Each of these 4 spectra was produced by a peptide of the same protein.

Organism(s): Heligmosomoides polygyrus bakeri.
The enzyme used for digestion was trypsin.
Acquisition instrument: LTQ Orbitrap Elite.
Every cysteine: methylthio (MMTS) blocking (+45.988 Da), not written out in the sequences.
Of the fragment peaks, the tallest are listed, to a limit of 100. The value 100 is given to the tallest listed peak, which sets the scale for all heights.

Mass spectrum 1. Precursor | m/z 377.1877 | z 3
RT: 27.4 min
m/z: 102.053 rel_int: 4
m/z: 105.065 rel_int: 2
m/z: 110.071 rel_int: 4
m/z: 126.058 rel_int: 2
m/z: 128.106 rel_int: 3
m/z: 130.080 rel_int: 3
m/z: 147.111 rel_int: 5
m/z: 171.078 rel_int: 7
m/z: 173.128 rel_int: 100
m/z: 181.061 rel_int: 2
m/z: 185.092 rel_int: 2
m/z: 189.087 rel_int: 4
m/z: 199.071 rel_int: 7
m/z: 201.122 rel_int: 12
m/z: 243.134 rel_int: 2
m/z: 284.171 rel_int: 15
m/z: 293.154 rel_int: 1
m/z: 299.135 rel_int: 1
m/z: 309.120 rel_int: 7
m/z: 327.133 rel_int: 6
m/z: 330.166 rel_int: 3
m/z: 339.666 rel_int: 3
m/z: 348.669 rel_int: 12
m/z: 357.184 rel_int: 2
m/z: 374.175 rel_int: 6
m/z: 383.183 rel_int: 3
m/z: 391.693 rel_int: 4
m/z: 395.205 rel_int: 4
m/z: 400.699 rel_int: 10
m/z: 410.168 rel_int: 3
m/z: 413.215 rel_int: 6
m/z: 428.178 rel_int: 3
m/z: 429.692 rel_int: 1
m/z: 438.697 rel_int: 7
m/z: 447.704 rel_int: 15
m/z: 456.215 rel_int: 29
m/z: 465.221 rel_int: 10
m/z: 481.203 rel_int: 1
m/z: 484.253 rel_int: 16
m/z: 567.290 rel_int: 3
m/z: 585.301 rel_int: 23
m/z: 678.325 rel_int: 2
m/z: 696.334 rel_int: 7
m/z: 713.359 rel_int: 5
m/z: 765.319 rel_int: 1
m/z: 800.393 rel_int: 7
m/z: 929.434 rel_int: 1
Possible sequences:
- SIESQTAEHK [0.99]
Fragment annotation:
mz,ion
110.071,imm(H)
147.111,y1
173.128,a2
201.122,b2
243.134,int(IE)
284.171,y2
293.154,y5++
330.166,b3
348.669,y6-NH3++
357.184,y6++
391.693,y7-H2O++
395.205,y3-H2O
400.699,y7++
413.215,y3
456.215,y8-H2O++
465.221,y8++
484.253,y4
567.290,y5-H2O
585.301,y5
696.334,y6-NH3
713.359,y6
800.393,y7
929.434,y8

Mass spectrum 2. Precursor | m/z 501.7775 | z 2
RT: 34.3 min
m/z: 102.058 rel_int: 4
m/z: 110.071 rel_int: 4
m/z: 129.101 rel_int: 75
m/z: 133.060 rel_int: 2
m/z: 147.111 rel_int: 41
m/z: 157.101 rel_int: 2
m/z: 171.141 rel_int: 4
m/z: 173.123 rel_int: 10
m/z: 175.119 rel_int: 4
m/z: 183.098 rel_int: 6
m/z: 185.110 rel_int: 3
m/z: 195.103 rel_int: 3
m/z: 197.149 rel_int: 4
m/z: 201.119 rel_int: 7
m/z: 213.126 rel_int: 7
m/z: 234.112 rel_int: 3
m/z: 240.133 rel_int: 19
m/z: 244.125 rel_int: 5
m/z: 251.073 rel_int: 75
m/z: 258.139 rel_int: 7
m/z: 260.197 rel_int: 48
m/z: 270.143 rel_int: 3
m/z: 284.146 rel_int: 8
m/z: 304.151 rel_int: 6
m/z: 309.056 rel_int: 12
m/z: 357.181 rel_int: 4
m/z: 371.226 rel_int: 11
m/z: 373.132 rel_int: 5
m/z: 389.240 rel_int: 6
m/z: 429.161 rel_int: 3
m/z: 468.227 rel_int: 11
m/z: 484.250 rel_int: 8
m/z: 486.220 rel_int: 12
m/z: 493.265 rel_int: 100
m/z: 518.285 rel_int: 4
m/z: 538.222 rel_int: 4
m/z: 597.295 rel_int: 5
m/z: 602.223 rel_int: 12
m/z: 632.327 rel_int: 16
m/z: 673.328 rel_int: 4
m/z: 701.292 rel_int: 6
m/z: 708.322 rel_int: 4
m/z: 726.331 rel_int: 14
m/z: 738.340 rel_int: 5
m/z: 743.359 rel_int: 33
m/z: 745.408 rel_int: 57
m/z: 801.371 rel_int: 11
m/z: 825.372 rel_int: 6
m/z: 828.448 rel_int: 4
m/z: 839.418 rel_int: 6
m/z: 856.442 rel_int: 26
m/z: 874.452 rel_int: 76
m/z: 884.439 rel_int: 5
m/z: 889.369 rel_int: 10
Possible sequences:
- KELNEEIK [0.99]
Fragment annotation:
mz,ion
129.101,y1-H2O
147.111,y1
240.133,b2-H2O
260.197,y2
371.226,b3
389.240,y3
486.220,int(ELNE)
493.265,parent-NH3++
518.285,y4
597.295,b5-NH3
632.327,y5
726.331,b6-NH3
743.359,b6
745.408,y6
828.448,a7
839.418,b7-NH3
856.442,b7
874.452,y7

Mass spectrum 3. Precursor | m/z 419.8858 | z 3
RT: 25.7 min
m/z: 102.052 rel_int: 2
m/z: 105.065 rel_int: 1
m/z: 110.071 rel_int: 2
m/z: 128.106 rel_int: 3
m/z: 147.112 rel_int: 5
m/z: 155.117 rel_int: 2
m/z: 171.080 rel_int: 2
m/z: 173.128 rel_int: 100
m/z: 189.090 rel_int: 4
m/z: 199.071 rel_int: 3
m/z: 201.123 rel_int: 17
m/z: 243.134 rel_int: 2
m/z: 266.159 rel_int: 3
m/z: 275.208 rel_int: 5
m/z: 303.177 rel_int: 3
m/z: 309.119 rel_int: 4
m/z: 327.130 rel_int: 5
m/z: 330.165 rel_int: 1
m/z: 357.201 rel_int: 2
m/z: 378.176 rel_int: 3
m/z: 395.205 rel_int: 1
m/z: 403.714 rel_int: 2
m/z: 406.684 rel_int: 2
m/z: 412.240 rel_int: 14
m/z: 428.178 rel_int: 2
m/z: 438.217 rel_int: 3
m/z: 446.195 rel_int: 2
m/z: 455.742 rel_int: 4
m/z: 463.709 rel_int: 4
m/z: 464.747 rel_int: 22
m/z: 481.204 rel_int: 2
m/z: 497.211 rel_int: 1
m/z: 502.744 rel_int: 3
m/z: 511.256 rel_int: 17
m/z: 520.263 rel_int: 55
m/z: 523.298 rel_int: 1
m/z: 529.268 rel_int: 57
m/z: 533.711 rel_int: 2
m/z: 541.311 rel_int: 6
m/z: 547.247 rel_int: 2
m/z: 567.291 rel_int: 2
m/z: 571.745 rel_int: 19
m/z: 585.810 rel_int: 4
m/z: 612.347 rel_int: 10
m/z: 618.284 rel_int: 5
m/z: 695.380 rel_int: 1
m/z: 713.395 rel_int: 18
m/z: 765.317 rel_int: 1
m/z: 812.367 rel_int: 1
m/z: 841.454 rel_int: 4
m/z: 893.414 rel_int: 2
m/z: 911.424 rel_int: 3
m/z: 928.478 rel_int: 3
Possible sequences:
- SIESQTAEHKK [0.99]
Fragment annotation:
mz,ion
110.071,imm(H)
147.112,y1
173.128,a2
201.123,b2
243.134,int(IE)
266.159,int(HK)
275.208,y2
330.165,b3
357.201,y6++
395.205,int(EHK)
455.742,y8-H2O++
464.747,y8++
520.263,y9-H2O++
523.298,y4-H2O
529.268,y9++
541.311,y4
585.810,y10++
612.347,y5
695.380,y6-H2O
713.395,y6
841.454,y7
928.478,y8

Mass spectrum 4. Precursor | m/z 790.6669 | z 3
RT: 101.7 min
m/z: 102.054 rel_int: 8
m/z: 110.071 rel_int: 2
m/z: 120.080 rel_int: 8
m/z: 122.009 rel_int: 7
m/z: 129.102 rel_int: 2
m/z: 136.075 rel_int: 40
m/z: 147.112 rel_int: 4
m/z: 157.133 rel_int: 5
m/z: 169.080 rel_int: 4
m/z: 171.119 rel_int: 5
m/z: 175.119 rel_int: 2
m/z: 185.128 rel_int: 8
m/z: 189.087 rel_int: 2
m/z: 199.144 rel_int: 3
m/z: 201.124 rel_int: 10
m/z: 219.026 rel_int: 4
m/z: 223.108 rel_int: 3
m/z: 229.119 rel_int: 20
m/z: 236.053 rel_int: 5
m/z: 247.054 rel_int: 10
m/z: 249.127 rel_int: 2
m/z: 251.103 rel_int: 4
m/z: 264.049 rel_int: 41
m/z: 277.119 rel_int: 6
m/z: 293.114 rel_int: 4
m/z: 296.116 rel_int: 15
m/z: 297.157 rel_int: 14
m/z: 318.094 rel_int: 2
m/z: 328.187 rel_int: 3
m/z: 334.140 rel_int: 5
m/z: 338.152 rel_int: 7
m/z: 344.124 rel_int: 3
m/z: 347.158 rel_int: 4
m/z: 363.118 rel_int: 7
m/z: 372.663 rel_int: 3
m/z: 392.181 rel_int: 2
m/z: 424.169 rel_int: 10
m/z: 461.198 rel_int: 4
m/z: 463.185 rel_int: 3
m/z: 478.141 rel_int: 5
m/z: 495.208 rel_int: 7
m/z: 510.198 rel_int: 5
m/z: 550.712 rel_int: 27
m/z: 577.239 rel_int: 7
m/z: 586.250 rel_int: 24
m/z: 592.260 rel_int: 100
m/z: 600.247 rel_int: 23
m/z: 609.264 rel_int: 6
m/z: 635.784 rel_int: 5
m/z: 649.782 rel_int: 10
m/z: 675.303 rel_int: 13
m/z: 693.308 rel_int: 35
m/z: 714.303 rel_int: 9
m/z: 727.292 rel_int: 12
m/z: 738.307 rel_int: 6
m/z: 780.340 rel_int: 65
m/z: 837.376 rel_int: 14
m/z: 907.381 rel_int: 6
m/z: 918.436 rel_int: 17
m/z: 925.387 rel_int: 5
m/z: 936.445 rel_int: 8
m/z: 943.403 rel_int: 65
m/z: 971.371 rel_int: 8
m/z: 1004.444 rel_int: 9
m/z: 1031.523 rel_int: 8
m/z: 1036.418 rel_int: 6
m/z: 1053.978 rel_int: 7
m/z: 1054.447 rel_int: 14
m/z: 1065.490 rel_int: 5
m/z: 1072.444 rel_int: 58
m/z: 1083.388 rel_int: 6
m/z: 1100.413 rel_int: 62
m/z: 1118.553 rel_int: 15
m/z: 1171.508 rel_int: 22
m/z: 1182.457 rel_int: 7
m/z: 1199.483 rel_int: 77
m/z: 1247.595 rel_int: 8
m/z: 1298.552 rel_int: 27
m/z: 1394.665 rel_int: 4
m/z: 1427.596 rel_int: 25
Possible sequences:
- CNVDLGHGEEVVEYSTPAQCK [0.99]
Fragment annotation:
mz,ion
102.054,imm(E)
110.071,imm(H)
122.009,a1
129.102,y1-H2O
136.075,imm(Y)
147.112,y1
189.087,int(ST)
199.144,int(VV)
201.124,int(DL-CO)
223.108,int(YS-CO)
229.119,int(DL)
236.053,a2
251.103,int(YS)
264.049,b2
293.114,int(EY)
297.157,int(PAQ)
328.187,int(VDL)
338.152,y6-H2O++
347.158,y6++
363.118,b3
392.181,int(VEY)
424.169,y3
478.141,b4
495.208,y4
550.712,b10++
592.260,y5
600.247,b11++
649.782,b12++
675.303,y6-H2O
693.308,y6
714.303,b13++
780.340,y7
925.387,y8-H2O
943.403,y8
971.371,b9
1004.444,y18++
1053.978,y19++
1054.447,y9-H2O
1072.444,y9
1083.388,b10-NH3
1100.413,b10
1171.508,y10
1182.457,b11-NH3
1199.483,b11
1298.552,b12
1427.596,b13

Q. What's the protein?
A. EGF-like domain-containing protein (HPBE_LOCUS12017, A0A183FUV5).

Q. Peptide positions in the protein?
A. CNVDLGHGEEVVEYSTPAQCK (101-121), SIESQTAEHK (123-132), SIESQTAEHKK (123-133), KELNEEIK (133-140).

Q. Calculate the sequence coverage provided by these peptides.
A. The protein has 291 residues and they cover 39 of them (13%).